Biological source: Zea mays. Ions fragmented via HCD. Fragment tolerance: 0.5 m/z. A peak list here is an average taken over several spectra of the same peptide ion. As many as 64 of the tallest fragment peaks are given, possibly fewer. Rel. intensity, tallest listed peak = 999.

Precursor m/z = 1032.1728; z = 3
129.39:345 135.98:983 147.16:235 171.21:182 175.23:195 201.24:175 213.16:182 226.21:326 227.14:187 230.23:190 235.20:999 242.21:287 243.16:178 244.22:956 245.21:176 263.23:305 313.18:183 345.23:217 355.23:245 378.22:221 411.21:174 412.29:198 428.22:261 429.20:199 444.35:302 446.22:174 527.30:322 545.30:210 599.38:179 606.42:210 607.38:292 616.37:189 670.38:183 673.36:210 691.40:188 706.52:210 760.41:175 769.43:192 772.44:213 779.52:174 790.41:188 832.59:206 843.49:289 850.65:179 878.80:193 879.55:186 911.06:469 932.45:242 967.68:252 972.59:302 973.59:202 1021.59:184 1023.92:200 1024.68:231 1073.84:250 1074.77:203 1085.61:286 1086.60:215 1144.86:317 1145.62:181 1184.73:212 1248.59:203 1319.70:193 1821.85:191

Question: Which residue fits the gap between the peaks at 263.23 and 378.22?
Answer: The distance between the peaks is 114.99, which fits the residue mass of aspartate (D), 115.03.

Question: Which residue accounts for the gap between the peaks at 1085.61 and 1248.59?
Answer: The observed gap, 162.98, agrees with the residue mass of tyrosine (Y), 163.06.

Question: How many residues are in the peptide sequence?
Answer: The peptide is 29 residues long.

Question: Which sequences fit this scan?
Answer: YVDNDTVAAVILGTGTNAAYIEHM(ox)DSIPK
Conf.: high, 99%

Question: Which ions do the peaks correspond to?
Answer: 135.98 is Y immonium, 147.16 is y1, 226.21 is y2-18, 235.20 is a2, 244.22 is y2, 263.23 is b2, 378.22 is b3, 444.35 is y4, 607.38 is b5, 691.40 is b6-17, 706.52 is y6, 790.41 is b7-17, 843.49 is y7, 911.06 is y17^2, 932.45 is b9-17, 967.68 is y18^2, 972.59 is y8, 973.59 is y8+i, 1023.92 is y19^2, 1073.84 is y20^2, 1085.61 is y9, 1086.60 is y9+i, 1144.86 is y22^2, 1248.59 is y10, 1319.70 is y11

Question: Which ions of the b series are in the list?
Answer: b2, b3 and b5.

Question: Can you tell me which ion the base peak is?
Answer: For m/z 235.20, the assignment is a2: the first 2 residues (YV), charge 1+, minus CO.